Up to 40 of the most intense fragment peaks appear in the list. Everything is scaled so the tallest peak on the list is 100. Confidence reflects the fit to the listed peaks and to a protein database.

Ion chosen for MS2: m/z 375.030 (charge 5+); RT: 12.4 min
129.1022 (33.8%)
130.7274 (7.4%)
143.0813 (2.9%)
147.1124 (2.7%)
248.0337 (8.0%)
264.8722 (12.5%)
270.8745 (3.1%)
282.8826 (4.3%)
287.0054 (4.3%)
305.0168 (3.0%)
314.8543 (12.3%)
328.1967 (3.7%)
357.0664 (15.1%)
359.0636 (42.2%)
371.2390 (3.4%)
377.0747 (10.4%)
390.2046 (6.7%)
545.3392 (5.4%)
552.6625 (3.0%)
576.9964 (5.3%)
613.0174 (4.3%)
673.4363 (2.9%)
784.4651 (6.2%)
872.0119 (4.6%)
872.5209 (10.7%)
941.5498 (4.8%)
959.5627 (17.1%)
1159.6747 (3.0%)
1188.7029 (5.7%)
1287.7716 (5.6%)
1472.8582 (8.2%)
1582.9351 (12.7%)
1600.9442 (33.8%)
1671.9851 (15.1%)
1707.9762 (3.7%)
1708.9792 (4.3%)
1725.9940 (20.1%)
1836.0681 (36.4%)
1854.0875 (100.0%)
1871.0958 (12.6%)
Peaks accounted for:
ion	m/z
y1-H2O+	129.1022
y1+	147.1124
b4+	328.1967
y5+	545.3392
y6+	673.4363
b9+	784.4651
y18++	872.0119
y8+	872.5209
y9-H2O+	941.5498
y9+	959.5627
y11+	1188.7029
y12+	1287.7716
y16-H2O+	1582.9351
y16+	1600.9442
y17+	1671.9851
b18-NH3+	1707.9762
b18-NH3+ isotope	1708.9792
y18-NH3+	1725.9940
Hits:
  KAAGAGKVTKSAQKAQKAK - 99%
PTMs: none; Formula: C80H147N27O24; Theoretical neutral mass: 1870.1112 Da; Intensity explained: 38%; Backbone bonds with an ion: 12 of 18; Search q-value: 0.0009; Residues whose order the peaks leave open: A5-K7, A12-Q13, A15-A18

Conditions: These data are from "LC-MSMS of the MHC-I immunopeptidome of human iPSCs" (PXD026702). Sample species: Homo sapiens. Prep note: protease digestion skipped. Analysis was carried out on Q Exactive HF.